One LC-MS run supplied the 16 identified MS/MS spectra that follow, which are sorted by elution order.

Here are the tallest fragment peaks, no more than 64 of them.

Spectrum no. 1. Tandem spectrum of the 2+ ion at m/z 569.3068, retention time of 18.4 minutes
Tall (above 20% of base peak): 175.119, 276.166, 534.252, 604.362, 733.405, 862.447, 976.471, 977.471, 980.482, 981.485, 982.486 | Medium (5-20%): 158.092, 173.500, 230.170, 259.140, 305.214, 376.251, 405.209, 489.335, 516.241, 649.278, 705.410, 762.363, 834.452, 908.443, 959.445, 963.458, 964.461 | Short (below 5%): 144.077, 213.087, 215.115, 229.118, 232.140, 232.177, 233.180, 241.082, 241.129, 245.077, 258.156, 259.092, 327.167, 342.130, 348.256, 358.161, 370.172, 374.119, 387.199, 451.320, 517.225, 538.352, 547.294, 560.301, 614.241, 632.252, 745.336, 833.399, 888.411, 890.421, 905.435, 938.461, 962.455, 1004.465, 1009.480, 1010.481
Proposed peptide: (+304.21)-ALDEETR
Match probability: 0.95
Also possible: (+304.21)-AIDEETR (confidence 0.05)
Leucine and isoleucine cannot be told apart here.
Monoisotopic mass: 1136.5998 Da | Precursor error: -0.7 ppm | Cleavages seen: 6 of 6 | Neutral mass: 1136.599 Da | Order not fixed by the main ion series: none
Labelled peaks (top candidate):
y1	175.119
y2	276.166
y3	405.209
y4	534.252
y5	649.278
y6	762.363
b1	376.251
b2	489.335
b3	604.362
b4	733.405
b5	862.447
y1-NH3	158.092
y2-H2O	258.156
y2-NH3	259.140
y3-H2O	387.199
y4-H2O	516.241
y4-NH3	517.225
y5-NH3	632.252
y6-NH3	745.336
a1	348.256
a4	705.410
a5	834.452
precursor-H2O++	560.301
int. LD	229.118
int. EE-H2O	241.082
int. DE	245.077
int. EE	259.092
int. LDE	358.161
int. DEE	374.119
cleaved tag	305.214

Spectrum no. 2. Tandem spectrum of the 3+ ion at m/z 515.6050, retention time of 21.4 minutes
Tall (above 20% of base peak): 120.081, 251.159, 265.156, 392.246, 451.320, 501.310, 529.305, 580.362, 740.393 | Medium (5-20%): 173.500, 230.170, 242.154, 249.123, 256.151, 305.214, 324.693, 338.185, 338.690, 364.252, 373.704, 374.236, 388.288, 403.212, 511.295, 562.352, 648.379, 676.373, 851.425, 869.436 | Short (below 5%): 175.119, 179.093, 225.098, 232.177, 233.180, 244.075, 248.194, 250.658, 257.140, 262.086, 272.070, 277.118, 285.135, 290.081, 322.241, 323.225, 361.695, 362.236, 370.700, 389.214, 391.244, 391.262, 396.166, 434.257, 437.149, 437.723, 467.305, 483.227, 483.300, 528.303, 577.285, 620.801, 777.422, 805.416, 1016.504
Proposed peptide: (+304.21)-SHFEC(+57.02)EK(+304.21)
Match probability: 0.99
Monoisotopic mass: 1543.7950 Da | Precursor error: -1.2 ppm | Cleavages seen: 6 of 6 | Neutral mass: 1543.793 Da | Order not fixed by the main ion series: none
Labelled peaks:
y1	451.320
y2	580.362
y3	740.393
y3++	370.700
y4	869.436
y5	1016.504
y6++	577.285
b1	392.246
b2	529.305
b2++	265.156
b3	676.373
b3++	338.690
b4	805.416
b4++	403.212
b5++	483.227
y2-H2O	562.352
y3-H2O++	361.695
y4-H2O	851.425
b2-H2O	511.295
b2-H2O++	256.151
a1	364.252
a2	501.310
a3	648.379
a4	777.422
int. FE-CO	249.123
int. HF-CO	257.140
int. EC(+57.02)-CO	262.086
int. EC(+57.02)-H2O	272.070
int. FE	277.118
int. HF	285.135
int. EC(+57.02)	290.081
int. FEC(+57.02)	437.149
imm(F)	120.081
cleaved tag	305.214

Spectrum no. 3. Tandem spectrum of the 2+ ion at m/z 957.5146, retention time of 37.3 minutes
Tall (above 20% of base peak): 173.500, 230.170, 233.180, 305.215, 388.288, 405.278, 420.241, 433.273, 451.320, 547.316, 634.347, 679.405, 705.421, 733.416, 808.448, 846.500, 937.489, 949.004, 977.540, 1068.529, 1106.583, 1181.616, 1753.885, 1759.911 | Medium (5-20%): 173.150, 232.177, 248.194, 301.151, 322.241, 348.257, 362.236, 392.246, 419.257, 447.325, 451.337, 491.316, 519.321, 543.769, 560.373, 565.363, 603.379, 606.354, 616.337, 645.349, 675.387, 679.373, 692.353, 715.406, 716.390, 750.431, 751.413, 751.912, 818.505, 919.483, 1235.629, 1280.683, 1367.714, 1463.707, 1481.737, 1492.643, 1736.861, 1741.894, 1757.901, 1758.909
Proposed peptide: (+304.21)-QNSVLMEENNK(+304.21)
Match probability: 0.99
Monoisotopic mass: 1913.0174 Da | Precursor error: -1.4 ppm | Cleavages seen: 10 of 10 | Neutral mass: 1913.015 Da | Order not fixed by the main ion series: none
Labelled peaks:
y1	451.320
y2	565.363
y3	679.405
y4	808.448
y5	937.489
y6	1068.529
y7	1181.616
y8	1280.683
y9	1367.714
b1	433.273
b2	547.316
b3	634.347
b4	733.416
b5	846.500
b6	977.540
b7	1106.583
b8	1235.629
b10	1463.707
y5-H2O	919.483
b3-H2O	616.337
b4-H2O	715.406
b4-NH3	716.390
a1	405.278
a2	519.321
a3	606.354
a4	705.421
a5	818.505
precursor-NH3++	949.004
int. NSV	301.151
cleaved tag	305.215

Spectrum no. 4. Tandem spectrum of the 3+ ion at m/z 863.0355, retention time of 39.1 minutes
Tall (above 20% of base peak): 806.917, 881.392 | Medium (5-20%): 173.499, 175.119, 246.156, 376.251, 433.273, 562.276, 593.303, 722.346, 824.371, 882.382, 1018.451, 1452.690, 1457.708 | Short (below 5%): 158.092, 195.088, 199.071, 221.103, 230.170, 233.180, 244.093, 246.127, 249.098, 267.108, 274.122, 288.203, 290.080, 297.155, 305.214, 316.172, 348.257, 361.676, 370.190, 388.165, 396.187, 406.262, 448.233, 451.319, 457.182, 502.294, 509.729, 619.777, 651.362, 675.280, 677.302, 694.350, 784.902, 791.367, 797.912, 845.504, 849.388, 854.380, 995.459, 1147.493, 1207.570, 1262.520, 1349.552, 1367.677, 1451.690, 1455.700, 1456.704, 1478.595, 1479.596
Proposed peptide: (+304.21)-AGC(+57.02)EC(+57.02)LNESDEHGFDNC(+57.02)LR
Match probability: 0.99
Monoisotopic mass: 2586.0858 Da | Precursor error: -0.4 ppm | Cleavages seen: 18 of 18 | Neutral mass: 2586.085 Da | Order not fixed by the main ion series: none
Labelled peaks:
y1	175.119
y2	288.203
y3	448.233
y4	562.276
y5	677.302
y6	824.371
y7	881.392
y8	1018.451
y8++	509.729
y9	1147.493
y10	1262.520
y11	1349.552
y11++	675.280
y12	1478.595
b1	376.251
b2	433.273
b3	593.303
b4	722.346
b5	882.382
b6	995.459
y1-NH3	158.092
a1	348.257
a4	694.350
a5	854.380
int. C(+57.02)LN	388.165
int. HGFD	457.182
cleaved tag	305.214
y12 M+1	1479.596

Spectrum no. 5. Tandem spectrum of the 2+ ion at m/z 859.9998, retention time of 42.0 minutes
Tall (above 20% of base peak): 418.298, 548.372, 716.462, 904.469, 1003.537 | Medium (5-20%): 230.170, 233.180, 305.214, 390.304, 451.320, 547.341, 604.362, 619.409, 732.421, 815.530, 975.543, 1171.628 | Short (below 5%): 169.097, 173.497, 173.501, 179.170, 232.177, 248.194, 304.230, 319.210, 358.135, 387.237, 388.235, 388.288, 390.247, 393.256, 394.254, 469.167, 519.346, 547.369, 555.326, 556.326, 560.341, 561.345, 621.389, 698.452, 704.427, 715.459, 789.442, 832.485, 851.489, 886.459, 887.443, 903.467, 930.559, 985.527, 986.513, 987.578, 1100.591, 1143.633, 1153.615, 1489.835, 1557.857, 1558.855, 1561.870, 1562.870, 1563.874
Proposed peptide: (+304.21)-LEGQGDVPAPK(+304.21)
Match probability: 0.99
Monoisotopic mass: 1717.9860 Da | Precursor error: -0.5 ppm | Cleavages seen: 10 of 10 | Neutral mass: 1717.985 Da | Order not fixed by the main ion series: none
Labelled peaks:
y1	451.320
y2	548.372
y3	619.409
y4	716.462
y5	815.530
y6	930.559
y7	987.578
b1	418.298
b2	547.341
b3	604.362
b4	732.421
b5	789.442
b6	904.469
b7	1003.537
b8	1100.591
b9	1171.628
y4-H2O	698.452
b6-H2O	886.459
b6-NH3	887.443
b7-H2O	985.527
b7-NH3	986.513
b9-H2O	1153.615
a1	390.304
a2	519.346
a4	704.427
a7	975.543
a9	1143.633
precursor-NH3++	851.489
int. PA	169.097
int. GQGD	358.135
cleaved tag	305.214

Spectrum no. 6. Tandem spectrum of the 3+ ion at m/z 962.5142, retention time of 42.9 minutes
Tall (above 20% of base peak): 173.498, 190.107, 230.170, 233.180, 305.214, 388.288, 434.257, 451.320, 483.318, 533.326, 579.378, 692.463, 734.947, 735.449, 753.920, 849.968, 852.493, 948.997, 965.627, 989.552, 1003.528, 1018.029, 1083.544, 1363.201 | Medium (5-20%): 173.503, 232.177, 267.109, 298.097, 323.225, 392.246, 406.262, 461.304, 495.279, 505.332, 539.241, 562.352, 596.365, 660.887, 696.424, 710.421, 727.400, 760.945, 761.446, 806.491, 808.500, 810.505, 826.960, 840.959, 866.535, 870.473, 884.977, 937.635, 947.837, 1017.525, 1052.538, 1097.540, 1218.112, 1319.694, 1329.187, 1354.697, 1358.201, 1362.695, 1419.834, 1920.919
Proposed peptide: (+304.21)-EVK(+304.21)PEEVTC(+57.02)SEHC(+57.02)LQK(+304.21)
Match probability: 0.99
Monoisotopic mass: 2884.5245 Da | Precursor error: -1.3 ppm | Cleavages seen: 13 of 15 | Neutral mass: 2884.521 Da | Order not fixed by the main ion series: P4-E5, S10-E11
Labelled peaks:
y1	451.320
y2	579.378
y3	692.463
y4	852.493
y5	989.552
y5++	495.279
y13	1920.919
b1	434.257
b2	533.326
b3	965.627
b3++	483.318
b5++	596.365
b6++	660.887
b7	1419.834
b7++	710.421
b8++	760.945
b9++	840.959
b11++	948.997
b12++	1017.525
b13++	1097.540
b15++	1218.112
y2-NH3	562.352
a1	406.262
a2	505.332
a3	937.635
int. EH	267.109
int. HC(+57.02)	298.097
int. HC(+57.02)LQ	539.241
cleaved tag	305.214
b8++ M+1	761.446
b12++ M+1	1018.029

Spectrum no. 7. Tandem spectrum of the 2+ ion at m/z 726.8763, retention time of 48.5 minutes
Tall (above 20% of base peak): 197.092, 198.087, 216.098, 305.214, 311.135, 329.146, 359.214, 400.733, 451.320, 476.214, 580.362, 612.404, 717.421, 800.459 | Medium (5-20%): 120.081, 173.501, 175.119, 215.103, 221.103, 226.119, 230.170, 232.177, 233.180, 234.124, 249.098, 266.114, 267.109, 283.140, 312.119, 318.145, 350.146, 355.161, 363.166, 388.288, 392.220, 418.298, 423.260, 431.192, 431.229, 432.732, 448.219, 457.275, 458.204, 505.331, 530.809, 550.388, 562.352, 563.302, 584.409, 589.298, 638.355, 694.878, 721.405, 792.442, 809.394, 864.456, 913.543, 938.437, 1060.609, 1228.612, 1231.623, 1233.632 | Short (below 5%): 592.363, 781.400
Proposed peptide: (+42.01)-ATNFLM(+15.99)HEK(+304.21)
Match probability: 0.99
Monoisotopic mass: 1451.7403 Da | Precursor error: -1.6 ppm | Cleavages seen: 7 of 8 | Neutral mass: 1451.738 Da | Order not fixed by the main ion series: A1-T2
Labelled peaks:
y1	451.320
y2	580.362
y3	717.421
y4	864.456
y4++	432.732
b2	215.103
b3	329.146
b4	476.214
b5	589.298
y2-H2O	562.352
y4-CH4SO	800.459
y4-CH4SO++	400.733
y5-CH4SO	913.543
y6-CH4SO	1060.609
b2-H2O	197.092
b3-H2O	311.135
b3-NH3	312.119
b4-H2O	458.204
b7-CH4SO	809.394
b8-CH4SO	938.437
a4	448.219
precursor-CH4SO++	694.878
int. TN-H2O	198.087
int. TN	216.098
int. HE-H2O	249.098
int. HE	267.109
int. TNF	363.166
imm(F)	120.081
cleaved tag	305.214

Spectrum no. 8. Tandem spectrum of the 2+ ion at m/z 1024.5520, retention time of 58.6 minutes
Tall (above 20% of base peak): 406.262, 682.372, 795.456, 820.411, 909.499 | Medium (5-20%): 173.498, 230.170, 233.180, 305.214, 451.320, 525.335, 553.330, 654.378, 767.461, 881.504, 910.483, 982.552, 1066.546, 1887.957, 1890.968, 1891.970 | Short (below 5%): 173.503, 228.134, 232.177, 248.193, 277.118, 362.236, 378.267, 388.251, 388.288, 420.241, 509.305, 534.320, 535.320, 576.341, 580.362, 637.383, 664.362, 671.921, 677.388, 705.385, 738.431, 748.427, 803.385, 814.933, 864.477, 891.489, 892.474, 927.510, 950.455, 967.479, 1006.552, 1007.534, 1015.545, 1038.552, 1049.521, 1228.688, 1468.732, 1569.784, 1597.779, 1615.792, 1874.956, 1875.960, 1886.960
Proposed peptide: (+304.21)-DREDFVPFTGEK(+304.21)
Match probability: 0.99
Monoisotopic mass: 2047.0872 Da | Precursor error: +1.1 ppm | Cleavages seen: 10 of 11 | Neutral mass: 2047.089 Da | Order not fixed by the main ion series: P7-F8
Labelled peaks:
y1	451.320
y2	580.362
y3	637.383
y4	738.431
y6	982.552
y8	1228.688
y11++	814.933
b1	420.241
b2	576.341
b3	705.385
b4	820.411
b5	967.479
b6	1066.546
b10	1468.732
b11	1597.779
b4-NH3	803.385
b5-NH3	950.455
b6-NH3	1049.521
a3	677.388
a6	1038.552
a11	1569.784
precursor-H2O++	1015.545
cleaved tag	305.214

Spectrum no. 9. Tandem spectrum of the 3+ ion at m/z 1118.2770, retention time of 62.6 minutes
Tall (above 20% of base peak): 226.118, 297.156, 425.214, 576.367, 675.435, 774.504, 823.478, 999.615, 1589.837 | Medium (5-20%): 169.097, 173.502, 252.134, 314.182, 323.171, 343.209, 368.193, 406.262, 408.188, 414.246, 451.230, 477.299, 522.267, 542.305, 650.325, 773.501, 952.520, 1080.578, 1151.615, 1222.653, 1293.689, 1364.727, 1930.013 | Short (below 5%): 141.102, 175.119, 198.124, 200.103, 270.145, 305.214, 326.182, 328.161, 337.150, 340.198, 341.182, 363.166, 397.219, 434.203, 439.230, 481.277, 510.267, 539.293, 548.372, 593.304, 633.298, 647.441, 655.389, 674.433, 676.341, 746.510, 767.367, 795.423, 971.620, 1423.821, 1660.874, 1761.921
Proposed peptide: (+304.21)-TAVVVPQPQAQPATAPQAAAAQEPAIQAPAR
Match probability: 0.99
Monoisotopic mass: 3351.8224 Da | Precursor error: -3.9 ppm | Cleavages seen: 22 of 30 | Neutral mass: 3351.809 Da | Order not fixed by the main ion series: P6-Q7, P8-Q11, P12-A13, P16-Q17, P24-A25, P29-A30
Labelled peaks:
y1	175.119
y3	343.209
y4	414.246
y5	542.305
y6	655.389
y8	823.478
y9	952.520
y10	1080.578
y11	1151.615
y12	1222.653
y13	1293.689
y14	1364.727
y16	1589.837
y16++	795.423
y17	1660.874
y18	1761.921
y20	1930.013
b1	406.262
b2	477.299
b3	576.367
b4	675.435
b5	774.504
b7	999.615
b11	1423.821
y3-NH3	326.182
y4-NH3	397.219
a3	548.372
a4	647.441
a5	746.510
a7	971.620
int. PA-CO	141.102
int. PA	169.097
int. PQ-CO	198.124
int. QA	200.103
int. PQ	226.118
int. PAT-H2O	252.134
int. PAT	270.145
int. PQA	297.156
int. PQP	323.171
int. QAQ	328.161
int. PATA	341.182
int. AQPA	368.193
int. QPQA	425.214
int. PQAAA	439.230
int. PQPQ	451.230
int. PAIQA	481.277
int. PQAAAA	510.267
int. PQPQA	522.267
int. PQAQPA	593.304
int. PQPQAQ	650.325
cleaved tag	305.214

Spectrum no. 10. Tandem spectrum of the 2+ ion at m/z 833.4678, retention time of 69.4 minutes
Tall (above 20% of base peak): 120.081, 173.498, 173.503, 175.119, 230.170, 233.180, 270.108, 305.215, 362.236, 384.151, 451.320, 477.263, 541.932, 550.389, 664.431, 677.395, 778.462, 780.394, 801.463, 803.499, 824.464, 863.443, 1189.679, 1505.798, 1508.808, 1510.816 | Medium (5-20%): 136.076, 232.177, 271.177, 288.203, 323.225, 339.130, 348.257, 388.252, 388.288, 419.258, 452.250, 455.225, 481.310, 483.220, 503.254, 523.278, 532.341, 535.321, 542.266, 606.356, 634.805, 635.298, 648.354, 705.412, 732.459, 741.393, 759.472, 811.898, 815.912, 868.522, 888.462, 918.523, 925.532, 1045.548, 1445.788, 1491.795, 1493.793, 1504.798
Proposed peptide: (+304.21)-GDGTLDVTITTLR
Match probability: 0.99
Monoisotopic mass: 1664.9270 Da | Precursor error: -3.5 ppm | Cleavages seen: 6 of 12 | Neutral mass: 1664.921 Da | Order not fixed by the main ion series: G3-L5, V7-T11
Labelled peaks:
y1	175.119
y2	288.203
y7	803.499
y8	918.523
y11	1189.679
b1	362.236
b2	477.263
b6	863.443
y2-NH3	271.177
b8-H2O	1045.548
precursor-H2O++	824.464
cleaved tag	305.215

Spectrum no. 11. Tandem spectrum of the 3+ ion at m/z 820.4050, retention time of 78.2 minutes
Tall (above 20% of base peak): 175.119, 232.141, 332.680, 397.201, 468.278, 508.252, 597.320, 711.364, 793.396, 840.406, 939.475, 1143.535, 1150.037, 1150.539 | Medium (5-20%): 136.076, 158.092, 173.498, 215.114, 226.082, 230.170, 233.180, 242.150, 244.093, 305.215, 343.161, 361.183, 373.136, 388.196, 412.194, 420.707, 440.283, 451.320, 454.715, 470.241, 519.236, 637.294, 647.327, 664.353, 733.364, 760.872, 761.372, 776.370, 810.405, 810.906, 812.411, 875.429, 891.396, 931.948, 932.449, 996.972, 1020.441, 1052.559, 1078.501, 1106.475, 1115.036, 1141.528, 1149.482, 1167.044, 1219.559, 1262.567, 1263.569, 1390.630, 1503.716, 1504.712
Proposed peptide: (+304.21)-YENEVLQLEEDERFEGR
Match probability: 0.99
Monoisotopic mass: 2458.1937 Da | Precursor error: -0.2 ppm | Cleavages seen: 14 of 16 | Neutral mass: 2458.193 Da | Order not fixed by the main ion series: Q7-E9
Labelled peaks:
y1	175.119
y2	232.141
y3	361.183
y4	508.252
y5	664.353
y5++	332.680
y6	793.396
y6++	397.201
y7++	454.715
y8++	519.236
y12++	760.872
y13++	810.405
y15++	931.948
b1	468.278
b2	597.320
b3	711.364
b4	840.406
b5	939.475
b6	1052.559
y1-NH3	158.092
y2-NH3	215.114
y5-NH3	647.327
y6-NH3	776.370
y6-H2O++	388.196
y7-NH3	891.396
y8-NH3	1020.441
y9-NH3	1149.482
y10-NH3	1262.567
y11-NH3	1390.630
y12-NH3	1503.716
a1	440.283
a4	812.411
int. EN-H2O	226.082
int. LQ	242.150
int. EN	244.093
int. NEV	343.161
int. ENE	373.136
imm(Y)	136.076
cleaved tag	305.215
y12++ M+1	761.372
y13++ M+1	810.906
y15++ M+1	932.449
y10-NH3 M+1	1263.569
y12-NH3 M+1	1504.712

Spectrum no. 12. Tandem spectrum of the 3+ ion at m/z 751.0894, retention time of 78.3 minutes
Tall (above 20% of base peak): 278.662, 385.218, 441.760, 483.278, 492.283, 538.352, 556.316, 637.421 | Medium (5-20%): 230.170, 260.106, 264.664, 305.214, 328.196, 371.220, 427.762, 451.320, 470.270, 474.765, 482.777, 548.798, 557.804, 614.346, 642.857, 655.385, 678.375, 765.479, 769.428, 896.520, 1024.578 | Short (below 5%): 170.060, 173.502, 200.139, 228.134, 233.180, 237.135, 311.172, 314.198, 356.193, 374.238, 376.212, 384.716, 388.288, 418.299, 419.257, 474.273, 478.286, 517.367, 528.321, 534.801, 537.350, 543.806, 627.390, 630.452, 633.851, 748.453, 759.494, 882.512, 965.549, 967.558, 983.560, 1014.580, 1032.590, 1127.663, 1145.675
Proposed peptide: (+304.21)-GGHVNLTMLGAMQVSK(+304.21)
Match probability: 0.99
Monoisotopic mass: 2250.2474 Da | Precursor error: -0.4 ppm | Cleavages seen: 14 of 15 | Neutral mass: 2250.246 Da | Order not fixed by the main ion series: G1-G2
Labelled peaks:
y1	451.320
y2	538.352
y3	637.421
y4	765.479
y5	896.520
y6	967.558
y7	1024.578
b2	419.257
b3	556.316
b3++	278.662
b4	655.385
b4++	328.196
b5	769.428
b5++	385.218
b6	882.512
b6++	441.760
b7	983.560
b7++	492.283
b8++	557.804
b9++	614.346
b10++	642.857
b11++	678.375
y4-NH3	748.453
y4-H2O++	374.238
b5-H2O++	376.212
b7-H2O	965.549
b7-H2O++	483.278
b8-H2O++	548.798
b10-H2O++	633.851
a3	528.321
a4	627.390
int. NL-CO	200.139
int. NL	228.134
int. HV	237.135
int. MQ	260.106
cleaved tag	305.214

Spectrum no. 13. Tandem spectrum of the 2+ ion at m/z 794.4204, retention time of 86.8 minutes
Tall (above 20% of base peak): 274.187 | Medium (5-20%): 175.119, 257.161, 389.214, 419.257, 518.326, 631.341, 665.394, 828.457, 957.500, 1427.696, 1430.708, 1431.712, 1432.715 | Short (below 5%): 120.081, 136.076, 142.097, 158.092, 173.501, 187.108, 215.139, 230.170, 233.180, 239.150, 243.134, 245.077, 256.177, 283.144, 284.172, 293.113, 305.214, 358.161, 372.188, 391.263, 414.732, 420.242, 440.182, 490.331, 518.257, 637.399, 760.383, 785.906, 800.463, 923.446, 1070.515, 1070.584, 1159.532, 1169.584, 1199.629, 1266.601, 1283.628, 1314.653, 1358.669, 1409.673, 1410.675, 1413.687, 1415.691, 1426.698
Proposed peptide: (+304.21)-NVFYELEDVR
Match probability: 0.99
Monoisotopic mass: 1586.8265 Da | Precursor error: -0.2 ppm | Cleavages seen: 9 of 9 | Neutral mass: 1586.826 Da | Order not fixed by the main ion series: none
Labelled peaks:
y1	175.119
y2	274.187
y3	389.214
y4	518.257
y5	631.341
y6	760.383
y7	923.446
y8	1070.515
y9	1169.584
b1	419.257
b2	518.326
b3	665.394
b4	828.457
b5	957.500
b6	1070.584
b7	1199.629
b8	1314.653
y1-NH3	158.092
y2-H2O	256.177
y2-NH3	257.161
y3-NH3	372.188
a1	391.263
a2	490.331
a3	637.399
a4	800.463
precursor-NH3++	785.906
int. EL-CO	215.139
int. EL	243.134
int. ED	245.077
int. YE	293.113
int. LED	358.161
int. FYE	440.182
imm(F)	120.081
imm(Y)	136.076
cleaved tag	305.214

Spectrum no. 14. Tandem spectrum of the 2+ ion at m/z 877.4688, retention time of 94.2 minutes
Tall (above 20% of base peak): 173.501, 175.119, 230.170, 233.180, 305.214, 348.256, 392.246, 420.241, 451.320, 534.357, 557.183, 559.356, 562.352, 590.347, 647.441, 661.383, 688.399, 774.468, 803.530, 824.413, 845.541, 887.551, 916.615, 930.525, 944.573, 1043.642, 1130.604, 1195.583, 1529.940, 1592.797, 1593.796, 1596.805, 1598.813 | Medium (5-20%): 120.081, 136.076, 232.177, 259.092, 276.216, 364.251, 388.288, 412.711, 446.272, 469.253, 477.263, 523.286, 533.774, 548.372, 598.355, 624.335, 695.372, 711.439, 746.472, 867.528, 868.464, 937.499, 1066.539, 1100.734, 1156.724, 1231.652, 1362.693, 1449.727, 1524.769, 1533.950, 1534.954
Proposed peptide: (+304.21)-SMTAELEELASIR
Match probability: 0.99
Monoisotopic mass: 1752.9252 Da | Precursor error: -1.2 ppm | Cleavages seen: 10 of 12 | Neutral mass: 1752.923 Da | Order not fixed by the main ion series: A10-I12
Labelled peaks:
y1	175.119
y4	446.272
y5	559.356
y6	688.399
y8	930.525
y10	1130.604
y11	1231.652
y12	1362.693
b1	392.246
b2	523.286
b3	624.335
b4	695.372
b5	824.413
b6	937.499
b7	1066.539
b8	1195.583
a1	364.251
precursor-H2O++	868.464
cleaved tag	305.214

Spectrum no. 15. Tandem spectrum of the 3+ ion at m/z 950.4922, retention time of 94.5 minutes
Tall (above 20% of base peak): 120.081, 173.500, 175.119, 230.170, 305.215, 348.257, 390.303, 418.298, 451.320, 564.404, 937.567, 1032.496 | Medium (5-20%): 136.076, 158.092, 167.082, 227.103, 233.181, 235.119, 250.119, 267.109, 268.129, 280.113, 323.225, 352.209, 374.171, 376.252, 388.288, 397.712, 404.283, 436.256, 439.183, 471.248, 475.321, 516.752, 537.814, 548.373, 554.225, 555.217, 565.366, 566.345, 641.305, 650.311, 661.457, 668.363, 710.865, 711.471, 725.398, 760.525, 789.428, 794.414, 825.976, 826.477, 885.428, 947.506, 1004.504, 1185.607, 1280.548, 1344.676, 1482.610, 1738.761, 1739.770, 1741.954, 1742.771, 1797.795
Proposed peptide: (+304.21)-LFC(+57.02)C(+57.02)FPSTMVVEHPEFLK(+304.21)
Match probability: 0.99
Monoisotopic mass: 2848.4611 Da | Precursor error: -2.2 ppm | Cleavages seen: 10 of 17 | Neutral mass: 2848.455 Da | Order not fixed by the main ion series: P6-E12, P14-E15
Labelled peaks:
y1	451.320
y2	564.404
y3	711.471
y5	937.567
y6++	537.814
b1	418.298
b2	565.366
b3	725.398
b4	885.428
b5	1032.496
a1	390.303
a5	1004.504
int. PEF	374.171
imm(F)	120.081
cleaved tag	305.215

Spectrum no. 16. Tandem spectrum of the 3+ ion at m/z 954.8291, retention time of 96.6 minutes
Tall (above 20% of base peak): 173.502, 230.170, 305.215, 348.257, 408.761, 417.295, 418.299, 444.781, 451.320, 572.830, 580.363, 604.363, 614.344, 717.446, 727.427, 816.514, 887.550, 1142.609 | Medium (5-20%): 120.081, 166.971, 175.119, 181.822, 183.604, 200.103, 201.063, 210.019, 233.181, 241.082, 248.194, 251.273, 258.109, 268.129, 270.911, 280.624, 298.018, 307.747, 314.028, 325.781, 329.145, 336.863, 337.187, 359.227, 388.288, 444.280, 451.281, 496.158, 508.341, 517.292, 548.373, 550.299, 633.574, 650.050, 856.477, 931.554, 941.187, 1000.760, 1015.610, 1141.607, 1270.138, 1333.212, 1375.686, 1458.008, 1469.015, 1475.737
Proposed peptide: (+304.21)-AVEIVAQEMVTDMPSTFEEK(+304.21)
Match probability: 0.90
Monoisotopic mass: 2861.4688 Da | Precursor error: -1.2 ppm | Cleavages seen: 9 of 19 | Neutral mass: 2861.465 Da | Order not fixed by the main ion series: A1-E3, E8-M13, P14-T16, F17-E18
Labelled peaks:
y1	451.320
y2	580.363
y4	856.477
y7	1141.607
b3	604.363
b4	717.446
b5	816.514
b6	887.550
b7	1015.610
a1	348.257
int. AQE	329.145
imm(F)	120.081
cleaved tag	305.215

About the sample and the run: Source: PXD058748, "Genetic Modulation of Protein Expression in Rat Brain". In terms of species, the sample is from Rattus norvegicus. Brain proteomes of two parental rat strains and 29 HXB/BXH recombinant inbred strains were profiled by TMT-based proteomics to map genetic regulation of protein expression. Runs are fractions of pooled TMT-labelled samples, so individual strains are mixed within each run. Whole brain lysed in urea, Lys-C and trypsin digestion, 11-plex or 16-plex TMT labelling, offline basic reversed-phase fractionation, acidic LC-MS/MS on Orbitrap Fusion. Enzymatic digestion was performed using trypsin. The measurements used Orbitrap Fusion as the mass spectrometer and HCD for fragmentation.